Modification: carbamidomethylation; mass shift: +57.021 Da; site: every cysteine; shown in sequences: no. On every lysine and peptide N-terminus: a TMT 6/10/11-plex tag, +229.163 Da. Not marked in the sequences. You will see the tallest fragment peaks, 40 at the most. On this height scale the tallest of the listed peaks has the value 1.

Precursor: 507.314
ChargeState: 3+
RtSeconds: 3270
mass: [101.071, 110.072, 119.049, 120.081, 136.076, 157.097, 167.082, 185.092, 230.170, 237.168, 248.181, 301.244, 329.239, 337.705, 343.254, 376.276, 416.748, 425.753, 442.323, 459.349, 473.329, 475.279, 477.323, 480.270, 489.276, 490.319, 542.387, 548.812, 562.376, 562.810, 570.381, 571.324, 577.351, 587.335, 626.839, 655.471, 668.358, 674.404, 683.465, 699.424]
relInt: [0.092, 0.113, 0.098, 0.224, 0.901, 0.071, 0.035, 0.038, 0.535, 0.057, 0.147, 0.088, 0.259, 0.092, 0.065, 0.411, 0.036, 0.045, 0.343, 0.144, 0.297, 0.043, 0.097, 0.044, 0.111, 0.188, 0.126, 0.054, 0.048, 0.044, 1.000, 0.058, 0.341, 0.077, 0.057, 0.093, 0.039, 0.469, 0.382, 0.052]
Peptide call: VLQLYPSNK (confidence 99%)
Elemental formula: C65[13C]8H120N14[15N]2O18; Monoisotopic mass: 1518.9176 Da; Explained intensity: 74%; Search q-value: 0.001; Species: Mus musculus; Precursor neutral mass: 1518.920 Da; Order not fixed by the main ion series: none
Fragment assignments:
376.276  y_1+
490.319  y_2+
577.351  y_3+
674.404  y_4+
337.705  y_4++
329.239  b_1+
442.323  b_2+
570.381  b_3+
683.465  b_4+
301.244  a_1+
542.387  a_3+
655.471  a_4+
157.097  int. PS-CO
167.082  int. PS-H2O
185.092  int. PS
101.071  imm Q
136.076  imm Y
230.170  intact tag

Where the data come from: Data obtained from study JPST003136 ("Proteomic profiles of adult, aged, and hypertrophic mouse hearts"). Organism: Mus musculus. Recorded for this sample: strain: C57BL/6J; material: heart left ventricle. Digested with trypsin. Fragmentation was carried out by HCD, with Q Exactive as the instrument.